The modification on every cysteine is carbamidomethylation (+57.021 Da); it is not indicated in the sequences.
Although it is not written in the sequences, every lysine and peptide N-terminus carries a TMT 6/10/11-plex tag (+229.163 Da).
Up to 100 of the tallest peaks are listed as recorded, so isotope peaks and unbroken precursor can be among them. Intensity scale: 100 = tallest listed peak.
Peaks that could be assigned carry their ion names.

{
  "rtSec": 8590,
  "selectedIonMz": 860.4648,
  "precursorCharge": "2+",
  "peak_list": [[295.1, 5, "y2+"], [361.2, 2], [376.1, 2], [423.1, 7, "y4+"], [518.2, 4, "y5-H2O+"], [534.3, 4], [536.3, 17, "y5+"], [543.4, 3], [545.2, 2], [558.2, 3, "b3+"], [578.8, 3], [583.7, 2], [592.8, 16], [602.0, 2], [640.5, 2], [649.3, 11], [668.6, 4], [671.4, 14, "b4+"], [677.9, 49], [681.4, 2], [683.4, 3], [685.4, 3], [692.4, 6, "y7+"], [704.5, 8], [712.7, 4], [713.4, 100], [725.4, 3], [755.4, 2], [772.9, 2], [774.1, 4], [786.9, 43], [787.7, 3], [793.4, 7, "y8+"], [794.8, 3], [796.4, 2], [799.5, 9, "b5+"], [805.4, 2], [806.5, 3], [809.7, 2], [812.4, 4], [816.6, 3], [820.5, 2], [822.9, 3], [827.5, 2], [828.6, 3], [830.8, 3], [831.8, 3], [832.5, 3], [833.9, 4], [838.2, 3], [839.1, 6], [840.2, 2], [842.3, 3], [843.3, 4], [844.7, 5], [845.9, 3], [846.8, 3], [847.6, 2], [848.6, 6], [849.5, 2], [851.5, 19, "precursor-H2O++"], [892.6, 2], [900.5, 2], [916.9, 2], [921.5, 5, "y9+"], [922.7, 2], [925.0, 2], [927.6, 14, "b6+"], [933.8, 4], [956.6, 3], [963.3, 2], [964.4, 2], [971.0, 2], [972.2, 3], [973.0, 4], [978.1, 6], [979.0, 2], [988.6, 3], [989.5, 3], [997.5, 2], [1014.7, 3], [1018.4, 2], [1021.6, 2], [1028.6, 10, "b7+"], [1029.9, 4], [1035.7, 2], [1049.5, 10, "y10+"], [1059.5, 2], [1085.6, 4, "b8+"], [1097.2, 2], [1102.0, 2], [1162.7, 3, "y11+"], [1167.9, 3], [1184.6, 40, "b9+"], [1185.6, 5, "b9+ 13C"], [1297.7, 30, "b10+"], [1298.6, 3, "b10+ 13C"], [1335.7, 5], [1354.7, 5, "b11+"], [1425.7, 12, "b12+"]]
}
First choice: AQELQQTGVLGAFE
Chance of being right: 99%
Mods: only the fixed ones; Molecular formula: C73[13C]4H123N18[15N]O25; Precursor error: +6.3 ppm; Explained intensity: 34%; Bond coverage: 10 of 13; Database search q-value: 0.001; Source protein: Laminin subunit beta-2 (LAMB2, P55268); Precursor neutral mass: 1718.915 Da; Stretches of unproven order: A1-E3, F13-E14

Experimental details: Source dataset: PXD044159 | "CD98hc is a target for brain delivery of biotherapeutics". Sample source (organism): Homo sapiens. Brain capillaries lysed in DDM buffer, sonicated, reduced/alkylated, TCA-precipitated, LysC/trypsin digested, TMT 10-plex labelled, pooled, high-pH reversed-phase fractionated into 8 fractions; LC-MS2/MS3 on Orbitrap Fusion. Protein digestion was performed with trypsin. The instrument in this experiment was Orbitrap Fusion; ions were fragmented by CID. Fragment masses are of low resolution, good to about 0.5 m/z.